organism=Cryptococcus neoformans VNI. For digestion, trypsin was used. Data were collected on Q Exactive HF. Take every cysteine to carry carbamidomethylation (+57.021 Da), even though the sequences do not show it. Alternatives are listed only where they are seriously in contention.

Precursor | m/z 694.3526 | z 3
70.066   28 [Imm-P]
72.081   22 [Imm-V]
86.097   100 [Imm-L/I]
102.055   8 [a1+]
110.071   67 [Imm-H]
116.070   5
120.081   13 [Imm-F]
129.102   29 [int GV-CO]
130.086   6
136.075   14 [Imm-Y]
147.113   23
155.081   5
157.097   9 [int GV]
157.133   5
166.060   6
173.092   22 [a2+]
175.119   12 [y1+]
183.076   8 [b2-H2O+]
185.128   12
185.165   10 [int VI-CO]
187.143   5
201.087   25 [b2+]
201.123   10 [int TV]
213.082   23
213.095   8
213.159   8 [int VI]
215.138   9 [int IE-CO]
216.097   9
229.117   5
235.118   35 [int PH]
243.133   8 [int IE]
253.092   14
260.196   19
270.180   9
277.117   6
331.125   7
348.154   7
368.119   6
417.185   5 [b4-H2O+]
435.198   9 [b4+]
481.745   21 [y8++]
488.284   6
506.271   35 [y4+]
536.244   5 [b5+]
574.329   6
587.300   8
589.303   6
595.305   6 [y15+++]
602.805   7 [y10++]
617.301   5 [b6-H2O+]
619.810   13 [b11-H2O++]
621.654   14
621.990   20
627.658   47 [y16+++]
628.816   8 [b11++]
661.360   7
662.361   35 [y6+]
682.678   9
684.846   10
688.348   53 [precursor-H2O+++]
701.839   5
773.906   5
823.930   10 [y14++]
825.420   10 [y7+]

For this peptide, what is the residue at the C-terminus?
Arginine, symbol R.

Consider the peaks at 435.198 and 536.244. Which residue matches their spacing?
Between the peaks lies a gap of 101.046, matching threonine (T), for which the residue mass is 101.048.

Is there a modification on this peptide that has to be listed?
Modifications to report: none.

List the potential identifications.
1. EAPHTVIELEHYGVPFSR (almost certain, 99%)